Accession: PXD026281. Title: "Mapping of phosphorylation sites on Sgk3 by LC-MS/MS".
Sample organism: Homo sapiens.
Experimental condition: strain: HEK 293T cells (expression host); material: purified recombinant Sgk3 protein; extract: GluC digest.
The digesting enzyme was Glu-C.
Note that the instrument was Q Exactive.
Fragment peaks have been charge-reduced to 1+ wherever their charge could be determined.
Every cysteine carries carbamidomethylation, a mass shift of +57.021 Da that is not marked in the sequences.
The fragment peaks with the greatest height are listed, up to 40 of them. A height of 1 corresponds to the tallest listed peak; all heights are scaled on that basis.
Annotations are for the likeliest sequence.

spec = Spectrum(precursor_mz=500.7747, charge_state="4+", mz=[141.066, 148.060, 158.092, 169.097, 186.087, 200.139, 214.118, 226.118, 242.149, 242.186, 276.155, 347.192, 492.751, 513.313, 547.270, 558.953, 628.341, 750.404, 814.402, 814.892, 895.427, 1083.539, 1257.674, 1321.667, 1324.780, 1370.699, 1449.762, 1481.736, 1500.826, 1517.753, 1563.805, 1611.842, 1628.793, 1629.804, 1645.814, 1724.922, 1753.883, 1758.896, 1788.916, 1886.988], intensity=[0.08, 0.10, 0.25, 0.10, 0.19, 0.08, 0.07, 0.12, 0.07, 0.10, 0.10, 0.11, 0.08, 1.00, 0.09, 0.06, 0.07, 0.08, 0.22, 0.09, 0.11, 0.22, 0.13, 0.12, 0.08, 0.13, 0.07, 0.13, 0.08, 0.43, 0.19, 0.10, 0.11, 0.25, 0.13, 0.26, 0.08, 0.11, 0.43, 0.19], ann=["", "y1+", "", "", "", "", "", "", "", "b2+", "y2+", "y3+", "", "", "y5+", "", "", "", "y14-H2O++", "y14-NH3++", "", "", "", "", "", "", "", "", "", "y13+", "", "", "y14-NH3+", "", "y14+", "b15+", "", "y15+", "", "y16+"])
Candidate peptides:
- LKIQSQNDREKLAEAKE - 0.99
Calculated mass: 1999.0698 Da
Precursor error: -0.1 ppm
Order taken from the database: S5-L12, A13-E14